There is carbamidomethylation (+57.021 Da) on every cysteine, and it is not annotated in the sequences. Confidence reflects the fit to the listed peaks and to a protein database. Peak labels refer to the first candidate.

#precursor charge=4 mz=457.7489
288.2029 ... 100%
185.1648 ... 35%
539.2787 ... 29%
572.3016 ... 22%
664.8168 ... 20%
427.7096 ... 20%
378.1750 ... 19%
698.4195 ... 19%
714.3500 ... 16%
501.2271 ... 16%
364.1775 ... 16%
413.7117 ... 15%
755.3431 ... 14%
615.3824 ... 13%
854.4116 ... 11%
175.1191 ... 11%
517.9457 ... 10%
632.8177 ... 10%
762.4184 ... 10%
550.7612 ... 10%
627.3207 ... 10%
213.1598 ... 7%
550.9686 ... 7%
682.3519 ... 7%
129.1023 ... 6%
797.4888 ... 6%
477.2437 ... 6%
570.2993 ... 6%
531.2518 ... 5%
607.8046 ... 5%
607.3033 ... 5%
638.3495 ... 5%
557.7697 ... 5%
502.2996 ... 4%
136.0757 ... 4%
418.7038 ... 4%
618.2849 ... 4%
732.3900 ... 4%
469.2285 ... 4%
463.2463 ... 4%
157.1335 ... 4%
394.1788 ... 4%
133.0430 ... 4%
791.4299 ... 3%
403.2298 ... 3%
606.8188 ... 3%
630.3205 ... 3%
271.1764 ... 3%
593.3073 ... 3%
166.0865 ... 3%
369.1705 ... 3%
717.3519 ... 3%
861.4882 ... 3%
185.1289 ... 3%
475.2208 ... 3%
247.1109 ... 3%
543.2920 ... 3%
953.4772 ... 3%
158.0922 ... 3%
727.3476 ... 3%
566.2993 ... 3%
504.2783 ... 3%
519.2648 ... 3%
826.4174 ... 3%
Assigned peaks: 175.1191 is y1, 288.2029 is y2, 403.2298 is y3, 502.2996 is y4, 615.3824 is y5, 762.4184 is y6, 861.4882 is y7, 543.2920 is y9^2, 539.2787 is y14^3, 572.3016 is y15^3, 213.1598 is b2, 607.3033 is b11^2, 158.0922 is y1-NH3, 271.1764 is y2-NH3, 698.4195 is y6-CH4SO, 797.4888 is y7-CH4SO, 185.1648 is a2, 247.1109 is internal VM[Oxidation], 475.2208 is internal M[Oxidation]LVD, 607.8046 is b11^2+i
Candidate peptides:
- IVSGRTESHVM[Oxidation]LVDLR | 0.99
PTMs: oxidation on M11
Matched intensity: 48%
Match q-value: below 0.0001
Source protein: Serine hydroxymethyltransferase (glyA, Q0K7W0)
Location: 307-322
Taxon: Cupriavidus necator

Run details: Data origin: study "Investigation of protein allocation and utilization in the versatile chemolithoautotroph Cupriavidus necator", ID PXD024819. In terms of species, the sample is from Cupriavidus necator H16. Conditions of this sample: strain: H16 (DSM 428); genome: GCA_000009285.2; material: whole cells; setting: chemostat steady state; medium: minimal medium, ammonium limitation (fructose carbon source); dilution rate: 0.20 per hour. Digestion of the proteins employed trypsin. Which instrument and fragmentation? Q Exactive HF and HCD.